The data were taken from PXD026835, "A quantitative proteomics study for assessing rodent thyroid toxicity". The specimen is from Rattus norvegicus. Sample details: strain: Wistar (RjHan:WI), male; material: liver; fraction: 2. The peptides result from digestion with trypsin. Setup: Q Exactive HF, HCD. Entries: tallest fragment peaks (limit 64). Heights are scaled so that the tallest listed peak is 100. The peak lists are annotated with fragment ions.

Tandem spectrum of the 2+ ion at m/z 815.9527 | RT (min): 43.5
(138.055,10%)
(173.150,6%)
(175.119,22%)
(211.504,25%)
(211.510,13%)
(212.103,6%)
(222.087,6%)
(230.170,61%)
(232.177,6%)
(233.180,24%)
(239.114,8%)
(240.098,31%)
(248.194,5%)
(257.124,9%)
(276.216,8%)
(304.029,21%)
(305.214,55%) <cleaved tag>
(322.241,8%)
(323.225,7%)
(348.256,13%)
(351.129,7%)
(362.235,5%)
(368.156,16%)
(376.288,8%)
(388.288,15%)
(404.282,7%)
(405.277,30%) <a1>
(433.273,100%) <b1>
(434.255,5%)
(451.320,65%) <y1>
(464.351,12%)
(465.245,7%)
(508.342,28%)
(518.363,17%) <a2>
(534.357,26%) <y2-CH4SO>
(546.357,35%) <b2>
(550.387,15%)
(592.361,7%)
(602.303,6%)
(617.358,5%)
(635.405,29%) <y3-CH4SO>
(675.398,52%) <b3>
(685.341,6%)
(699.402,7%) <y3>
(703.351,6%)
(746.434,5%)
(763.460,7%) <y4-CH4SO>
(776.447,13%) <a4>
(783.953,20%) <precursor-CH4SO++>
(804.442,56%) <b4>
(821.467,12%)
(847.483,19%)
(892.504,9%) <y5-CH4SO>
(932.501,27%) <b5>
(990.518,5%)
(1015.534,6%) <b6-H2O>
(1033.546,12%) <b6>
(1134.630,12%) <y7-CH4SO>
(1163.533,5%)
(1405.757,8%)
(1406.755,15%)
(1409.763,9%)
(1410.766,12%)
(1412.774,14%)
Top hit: (+304.21)-QIEEQTM(+15.99)K(+304.21), high, 99%
Theoretical neutral mass: 1629.8893 Da; Intensity explained: 51%; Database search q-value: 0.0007; Taxon: Rattus norvegicus; Precursor neutral mass: 1629.891 Da